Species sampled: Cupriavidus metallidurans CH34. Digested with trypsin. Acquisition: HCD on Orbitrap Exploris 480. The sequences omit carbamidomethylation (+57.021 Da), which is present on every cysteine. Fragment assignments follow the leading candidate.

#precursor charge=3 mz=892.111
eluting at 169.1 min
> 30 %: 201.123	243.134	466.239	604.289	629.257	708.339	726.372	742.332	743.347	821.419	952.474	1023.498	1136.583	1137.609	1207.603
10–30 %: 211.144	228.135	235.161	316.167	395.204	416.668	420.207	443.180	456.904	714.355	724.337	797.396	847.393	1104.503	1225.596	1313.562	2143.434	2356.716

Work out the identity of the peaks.
395.20 = y3, 466.24 = y4, 708.34 = y6, 821.42 = y7, 1023.50 = y9, 1136.58 = y10, 1207.60 = y11, 797.40 = y15^2, 443.18 = b4, 629.26 = b5, 742.33 = b6, 952.47 = b8, 1225.60 = b11, 724.34 = b6-18, 201.12 = int. SL, 211.14 = int. IP, 228.14 = int. LN, 243.13 = int. IE, 316.17 = int. IAM

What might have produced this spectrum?
TPDEWIPIEGSLEAIAMLNQAGYR
Estimated probability: 0.99
Competing matches: none close

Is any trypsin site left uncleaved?
It has none.

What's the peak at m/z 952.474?
m/z 952.474 = b8; the first 8 residues (TPDEWIPI), charge 1+.